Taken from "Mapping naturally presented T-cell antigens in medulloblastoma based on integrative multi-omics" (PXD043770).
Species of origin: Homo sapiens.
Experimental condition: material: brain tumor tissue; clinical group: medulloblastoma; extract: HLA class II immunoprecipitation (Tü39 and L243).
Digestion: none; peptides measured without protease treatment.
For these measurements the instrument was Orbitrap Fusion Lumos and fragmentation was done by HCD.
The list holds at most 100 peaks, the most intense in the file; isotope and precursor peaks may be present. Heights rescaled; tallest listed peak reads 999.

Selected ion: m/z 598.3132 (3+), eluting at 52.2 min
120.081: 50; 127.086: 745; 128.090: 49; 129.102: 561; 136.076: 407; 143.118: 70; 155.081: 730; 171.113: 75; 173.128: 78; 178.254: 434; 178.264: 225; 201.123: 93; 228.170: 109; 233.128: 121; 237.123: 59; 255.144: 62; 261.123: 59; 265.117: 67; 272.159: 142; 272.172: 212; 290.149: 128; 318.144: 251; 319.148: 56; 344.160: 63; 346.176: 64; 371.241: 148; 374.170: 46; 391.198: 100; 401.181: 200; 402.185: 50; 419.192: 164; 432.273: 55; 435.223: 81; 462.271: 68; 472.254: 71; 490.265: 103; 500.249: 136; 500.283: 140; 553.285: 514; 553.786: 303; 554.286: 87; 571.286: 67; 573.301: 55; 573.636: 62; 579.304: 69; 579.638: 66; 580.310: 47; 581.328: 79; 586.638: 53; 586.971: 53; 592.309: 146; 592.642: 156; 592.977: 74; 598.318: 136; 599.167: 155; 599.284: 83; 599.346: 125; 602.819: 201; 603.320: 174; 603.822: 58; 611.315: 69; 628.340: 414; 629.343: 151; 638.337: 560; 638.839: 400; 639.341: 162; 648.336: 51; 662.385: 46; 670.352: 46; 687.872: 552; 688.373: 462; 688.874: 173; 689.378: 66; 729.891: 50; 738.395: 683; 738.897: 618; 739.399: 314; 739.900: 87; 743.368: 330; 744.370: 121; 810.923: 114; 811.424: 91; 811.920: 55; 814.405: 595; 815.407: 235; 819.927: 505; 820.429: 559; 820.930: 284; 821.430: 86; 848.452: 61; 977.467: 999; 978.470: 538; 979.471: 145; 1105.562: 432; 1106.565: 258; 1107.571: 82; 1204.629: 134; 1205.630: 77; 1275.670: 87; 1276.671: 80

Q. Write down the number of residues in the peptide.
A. Length: 16 residues.

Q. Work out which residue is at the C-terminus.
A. R, arginine.

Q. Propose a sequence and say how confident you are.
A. GPYTVAVKYADQEVPR
Match probability: 99%

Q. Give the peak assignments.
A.
mz,ion
127.086,a2
128.090,a2 iso1
136.076,imm. Y
143.118,int VA-28
155.081,b2
171.113,int VA
173.128,int TV-28
201.123,int TV
228.170,int VK
233.128,int PY-28
237.123,int YT-28
255.144,y2-17
261.123,int PY
265.117,int YT
272.159,int TVA
272.172,y2
290.149,a3
318.144,b3
319.148,b3 iso1
371.241,y3
391.198,a4
401.181,b4-18
402.185,b4-18 iso1
419.192,b4
435.223,int YTVA
462.271,int AVKY
490.265,b9^2+
500.249,b5-18
500.283,y4
553.285,y9^2+
553.786,y9^2+ iso1
554.286,y9^2+ iso2
571.286,b6-18
579.304,y15^3+
579.638,y15^3+ iso1
592.309,prec-18^3+
592.642,prec-18^3+ iso1
592.977,prec-18^3+ iso2
602.819,y10^2+
603.320,y10^2+ iso1
603.822,y10^2+ iso2
611.315,y5-17
628.340,y5
629.343,y5 iso1
638.337,y11^2+
638.839,y11^2+ iso1
639.341,y11^2+ iso2
670.352,b7-18
687.872,y12^2+
688.373,y12^2+ iso1
688.874,y12^2+ iso2
689.378,y12^2+ iso3
738.395,y13^2+
738.897,y13^2+ iso1
739.399,y13^2+ iso2
739.900,y13^2+ iso3
743.368,y6
744.370,y6 iso1
810.923,y14-18^2+
811.424,y14-18^2+ iso1
811.920,y14-18^2+ iso2
814.405,y7
815.407,y7 iso1
819.927,y14^2+
820.429,y14^2+ iso1
820.930,y14^2+ iso2
821.430,y14^2+ iso3
977.467,y8
978.470,y8 iso1
979.471,y8 iso2
1105.562,y9
1106.565,y9 iso1
1107.571,y9 iso2
1204.629,y10
1205.630,y10 iso1
1275.670,y11
1276.671,y11 iso1